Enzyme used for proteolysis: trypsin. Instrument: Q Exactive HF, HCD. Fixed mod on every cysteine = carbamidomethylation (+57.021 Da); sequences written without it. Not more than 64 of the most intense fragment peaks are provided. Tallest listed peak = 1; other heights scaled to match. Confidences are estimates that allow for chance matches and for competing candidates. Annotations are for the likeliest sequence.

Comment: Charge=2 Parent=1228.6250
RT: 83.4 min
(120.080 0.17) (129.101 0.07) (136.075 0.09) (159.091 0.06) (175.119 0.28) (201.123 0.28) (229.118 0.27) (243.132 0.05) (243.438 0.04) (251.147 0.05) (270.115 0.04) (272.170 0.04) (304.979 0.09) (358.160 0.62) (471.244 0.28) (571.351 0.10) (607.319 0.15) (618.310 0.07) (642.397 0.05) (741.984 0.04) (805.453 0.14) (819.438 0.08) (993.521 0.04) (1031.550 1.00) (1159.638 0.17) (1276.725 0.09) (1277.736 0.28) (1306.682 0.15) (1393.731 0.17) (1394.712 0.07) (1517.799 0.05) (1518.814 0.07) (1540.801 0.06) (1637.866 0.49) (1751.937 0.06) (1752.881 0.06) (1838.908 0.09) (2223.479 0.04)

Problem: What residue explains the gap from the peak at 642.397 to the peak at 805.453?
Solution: The observed gap, 163.056, agrees with the residue mass of tyrosine (Y), 163.063.

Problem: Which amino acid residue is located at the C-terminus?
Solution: R, that is, arginine.

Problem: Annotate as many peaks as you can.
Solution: 175.119 -> y1, 571.351 -> y5, 642.397 -> y6, 805.453 -> y7, 1031.550 -> y9, 1159.638 -> y10, 1393.731 -> y12, 1540.801 -> y13, 1637.866 -> y14, 819.438 -> y14++, 1751.937 -> y15, 1838.908 -> y16, 993.521 -> y17++, 229.118 -> b2, 358.160 -> b3, 471.244 -> b4, 618.310 -> b5, 201.123 -> a2, 243.132 -> int LE, 607.319 -> int PFSFK, 120.080 -> imm(F), 136.075 -> imm(Y)

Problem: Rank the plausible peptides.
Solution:
1) DLELFSNPFSFKPEYAPISVR, 99%

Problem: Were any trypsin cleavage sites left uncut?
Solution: Zero.